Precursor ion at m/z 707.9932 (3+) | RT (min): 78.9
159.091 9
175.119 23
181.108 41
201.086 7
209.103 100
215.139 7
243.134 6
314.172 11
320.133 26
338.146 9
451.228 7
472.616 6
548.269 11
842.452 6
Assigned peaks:
175.119,y1
181.108,a2
201.086,internal AE
209.103,b2
215.139,internal EL-CO
243.134,internal EL
314.172,internal AEL
320.133,b3-H2O
338.146,b3
451.228,b4
548.269,y4
Ranking:
- HAELLVEFFEDEDRGC(cam)R - 0.90
Modifications: carbamidomethylation on C16
Monoisotopic mass: 2120.9586 Da
Error: -0.4 ppm
Explained intensity: 92%
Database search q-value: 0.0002
Stretches of unproven order: H1-A2, L5-D13, R14-C16

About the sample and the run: Sample species: Microbacterium sp. The sample: strain: HG3. The digesting enzyme was trypsin. Measurements were performed with Q Exactive HF as the instrument.